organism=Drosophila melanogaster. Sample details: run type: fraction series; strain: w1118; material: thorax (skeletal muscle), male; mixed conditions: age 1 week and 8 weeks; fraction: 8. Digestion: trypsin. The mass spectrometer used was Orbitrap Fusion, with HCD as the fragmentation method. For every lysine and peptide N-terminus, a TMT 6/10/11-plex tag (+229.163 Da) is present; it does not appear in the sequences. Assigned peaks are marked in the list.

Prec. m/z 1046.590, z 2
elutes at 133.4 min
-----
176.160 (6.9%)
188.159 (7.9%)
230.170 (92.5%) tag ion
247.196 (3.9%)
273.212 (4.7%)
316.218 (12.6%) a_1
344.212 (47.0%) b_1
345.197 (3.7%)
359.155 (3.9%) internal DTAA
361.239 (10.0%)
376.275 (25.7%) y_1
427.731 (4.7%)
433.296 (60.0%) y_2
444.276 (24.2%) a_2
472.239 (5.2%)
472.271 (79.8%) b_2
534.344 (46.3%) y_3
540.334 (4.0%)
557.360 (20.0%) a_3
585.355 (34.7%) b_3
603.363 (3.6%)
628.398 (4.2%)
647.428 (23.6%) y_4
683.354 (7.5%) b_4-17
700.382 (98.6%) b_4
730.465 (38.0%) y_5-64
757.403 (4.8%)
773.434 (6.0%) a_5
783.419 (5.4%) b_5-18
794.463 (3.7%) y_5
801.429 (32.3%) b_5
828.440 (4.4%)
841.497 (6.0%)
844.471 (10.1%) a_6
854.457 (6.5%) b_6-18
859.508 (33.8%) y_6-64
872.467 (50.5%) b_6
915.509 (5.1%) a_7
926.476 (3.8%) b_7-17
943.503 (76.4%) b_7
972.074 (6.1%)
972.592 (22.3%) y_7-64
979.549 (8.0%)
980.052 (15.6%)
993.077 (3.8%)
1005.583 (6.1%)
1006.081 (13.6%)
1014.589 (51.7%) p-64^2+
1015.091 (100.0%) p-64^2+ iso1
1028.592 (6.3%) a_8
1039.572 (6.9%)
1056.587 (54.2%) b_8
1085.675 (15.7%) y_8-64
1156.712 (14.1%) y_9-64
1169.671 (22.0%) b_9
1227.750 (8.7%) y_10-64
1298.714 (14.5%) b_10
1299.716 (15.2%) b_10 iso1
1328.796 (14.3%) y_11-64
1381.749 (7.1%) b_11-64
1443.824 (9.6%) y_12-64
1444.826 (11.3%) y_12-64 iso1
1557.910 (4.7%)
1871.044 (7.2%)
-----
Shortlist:
#1 NQIDTAALIEM[Oxidation]LTGK: 0.99
Chemical formula: C85[13C]8H160N20[15N]2O29S; Matched intensity: 89%; Cleavages seen: 14 of 14; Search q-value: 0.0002; Neutral mass: 2091.165 Da